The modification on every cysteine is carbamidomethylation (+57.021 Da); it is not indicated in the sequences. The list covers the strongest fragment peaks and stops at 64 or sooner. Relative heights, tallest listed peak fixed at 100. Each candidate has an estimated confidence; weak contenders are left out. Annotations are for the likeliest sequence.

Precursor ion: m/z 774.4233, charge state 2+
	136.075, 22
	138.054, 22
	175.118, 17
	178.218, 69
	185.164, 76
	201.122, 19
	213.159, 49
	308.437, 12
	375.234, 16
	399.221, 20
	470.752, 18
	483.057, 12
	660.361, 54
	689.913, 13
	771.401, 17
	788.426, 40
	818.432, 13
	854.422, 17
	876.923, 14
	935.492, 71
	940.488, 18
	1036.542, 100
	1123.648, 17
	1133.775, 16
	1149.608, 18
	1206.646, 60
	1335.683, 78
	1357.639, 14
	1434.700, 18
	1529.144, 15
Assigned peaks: 175.12 y1 +R; 375.23 y3 +SL; 660.36 y6 +GLD; 788.43 y7 +Q; 935.49 y8 +F; 1036.54 y9 +T; 1149.61 y10 +L; 1206.65 y11 +G; 1335.68 y12 +E; 213.16 b2 +IV; 399.22 b4 +EG; 771.40 y7-NH3; 185.16 a2; 201.12 internal SL
Possible peptides:
1. IVEGLTFQGLDSLR (prob. 99%)
PTMs: none
Elemental formula: C69H114N18O22
Theoretical neutral mass: 1546.8355 Da
Bond coverage: 9 of 13
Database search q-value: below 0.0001
Observed mass: 1546.832 Da

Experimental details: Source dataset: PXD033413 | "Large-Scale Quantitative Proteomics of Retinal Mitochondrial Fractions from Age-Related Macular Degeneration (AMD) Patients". Derived from Homo sapiens. Recorded for this sample: material: retinal pigment epithelium, organelle-enriched fraction; clinical group: early AMD (Minnesota Grading System stage 2). Digested with trypsin. The spectra were recorded on Orbitrap Fusion Lumos.